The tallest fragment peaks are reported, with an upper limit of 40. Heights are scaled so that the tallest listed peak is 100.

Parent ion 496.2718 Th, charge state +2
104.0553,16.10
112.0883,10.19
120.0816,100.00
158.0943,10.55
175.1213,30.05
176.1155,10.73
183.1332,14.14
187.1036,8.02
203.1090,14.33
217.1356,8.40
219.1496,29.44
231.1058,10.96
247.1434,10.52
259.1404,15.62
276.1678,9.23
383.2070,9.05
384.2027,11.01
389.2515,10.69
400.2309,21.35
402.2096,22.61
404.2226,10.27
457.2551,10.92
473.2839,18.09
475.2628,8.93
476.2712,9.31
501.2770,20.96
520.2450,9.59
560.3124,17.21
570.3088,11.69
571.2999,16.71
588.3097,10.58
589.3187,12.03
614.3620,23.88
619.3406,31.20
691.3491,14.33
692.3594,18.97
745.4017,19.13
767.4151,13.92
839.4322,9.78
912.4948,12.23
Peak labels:
mz,ion
104.0553,Imm-M
112.0883,Imm-R-NH3
120.0816,Imm-F
158.0943,y1-NH3
175.1213,y1
219.1496,a2
247.1434,b2
383.2070,y4-NH3
400.2309,y4
501.2770,y5
614.3620,y6
745.4017,y7
What it could be:
* VFMLTPAGR 99%
Modified residues: none
Chemical formula: C45H74N12O11S
Theoretical neutral mass: 990.5321 Da
Share of listed intensity explained: 45%
Backbone bonds with an ion: 5 of 8
Source protein: Threonine synthase (thrC, P23669)
Species: Corynebacterium glutamicum
Observed mass: 990.529 Da

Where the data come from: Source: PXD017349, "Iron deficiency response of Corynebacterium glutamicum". Biological source: Corynebacterium glutamicum ATCC 13032. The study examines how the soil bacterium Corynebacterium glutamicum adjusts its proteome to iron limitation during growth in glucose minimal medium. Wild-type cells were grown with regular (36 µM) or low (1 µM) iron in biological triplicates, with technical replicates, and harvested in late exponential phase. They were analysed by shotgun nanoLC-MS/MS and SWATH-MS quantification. The sample: strain: ATCC 13032; genotype: wild type; material: cells; medium: glucose minimal medium; time: late exponential phase; treatment: regular iron; dose: 36 µM iron. Protease: trypsin. Which instrument? TripleTOF 6600.